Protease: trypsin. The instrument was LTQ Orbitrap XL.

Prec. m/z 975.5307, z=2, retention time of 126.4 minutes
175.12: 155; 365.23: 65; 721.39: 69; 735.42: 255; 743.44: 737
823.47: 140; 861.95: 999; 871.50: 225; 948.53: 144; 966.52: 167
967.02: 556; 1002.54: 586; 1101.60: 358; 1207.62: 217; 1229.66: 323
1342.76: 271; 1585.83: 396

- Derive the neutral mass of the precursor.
  1949.047 Da, where the mass equals 2 times (m/z − 1.00728).

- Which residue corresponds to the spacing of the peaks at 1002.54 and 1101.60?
  The step is 99.06; valine (V) has residue mass 99.07 and matches it.

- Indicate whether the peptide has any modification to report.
  None.

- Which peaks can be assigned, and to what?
  y1 +R	175.12
y7	743.44
y8 +Q	871.50
y9 +M	1002.54
y10 +V	1101.60
y11 +Q	1229.66
y14 +NEL	1585.83
y15^2 +H	861.95
b3 +KVH	365.23
b10	1207.62
prec-H2O^2	966.52
prec-NH3^2	967.02

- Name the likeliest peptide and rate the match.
  KVHNELQVMQPSSILAR (0.85); alternatively KVHNEIQVMQPSSILAR (0.10)
I/L variants: identical fragment masses.

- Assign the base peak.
  m/z: 861.95 | Ion: y15^2 | Description: the last 15 residues (HNELQVMQPSSILAR), charge 2+

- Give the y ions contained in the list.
  y1, y7, y8, y9, y10, y11, y14 and y15.

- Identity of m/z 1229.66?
  The ion y11 accounts for m/z 1229.66: the last 11 residues (QVMQPSSILAR), charge 1+.

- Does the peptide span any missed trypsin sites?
  1, after K1.